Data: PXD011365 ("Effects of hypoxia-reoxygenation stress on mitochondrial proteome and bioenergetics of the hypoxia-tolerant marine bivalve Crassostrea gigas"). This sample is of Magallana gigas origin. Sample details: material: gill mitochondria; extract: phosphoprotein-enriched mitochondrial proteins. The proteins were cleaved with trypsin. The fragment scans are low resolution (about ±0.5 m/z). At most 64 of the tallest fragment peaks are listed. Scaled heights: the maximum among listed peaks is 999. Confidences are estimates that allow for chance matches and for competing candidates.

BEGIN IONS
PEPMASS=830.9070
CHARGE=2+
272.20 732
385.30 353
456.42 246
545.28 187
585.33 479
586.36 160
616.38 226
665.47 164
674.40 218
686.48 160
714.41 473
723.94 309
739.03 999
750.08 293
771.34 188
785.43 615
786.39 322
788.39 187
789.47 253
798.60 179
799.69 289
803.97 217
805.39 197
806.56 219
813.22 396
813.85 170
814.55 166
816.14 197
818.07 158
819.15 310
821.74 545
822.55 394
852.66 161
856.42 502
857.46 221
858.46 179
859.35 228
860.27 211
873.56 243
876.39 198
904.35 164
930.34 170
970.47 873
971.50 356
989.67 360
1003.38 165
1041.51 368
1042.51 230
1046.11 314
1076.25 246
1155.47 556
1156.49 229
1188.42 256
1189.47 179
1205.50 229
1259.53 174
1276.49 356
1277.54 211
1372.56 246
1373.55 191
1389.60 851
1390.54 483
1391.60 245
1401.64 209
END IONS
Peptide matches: {"LAFC[+71.0371]NANAAEEALPR": "strong, 90%"}
PTMs: propionamide on C4; Molecular formula: C71H113N21O23S; Error: -2.7 ppm; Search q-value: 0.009; Observed mass: 1659.799 Da
Labelled peaks: y2 272.20; y3 385.30; y5 585.33; y5 iso1 586.36; y12^2 665.47; b6-NH3 674.40; y6 714.41; y13^2 739.03; y7 785.43; y7 iso1 786.39; b7-NH3 788.39; b7 805.39; precursor-H2O^2 821.74; y8 856.42; y8 iso1 857.46; b8-NH3 859.35; b8 876.39; b9-NH3 930.34; y9 970.47; y9 iso1 971.50; y10 1041.51; y10 iso1 1042.51; y11 1155.47; y11 iso1 1156.49; b11-NH3 1188.42; b11-NH3 iso1 1189.47; b11 1205.50; b12-NH3 1259.53; b12 1276.49; b12 iso1 1277.54; b13-NH3 1372.56; b13-NH3 iso1 1373.55; b13 1389.60; b13 iso1 1390.54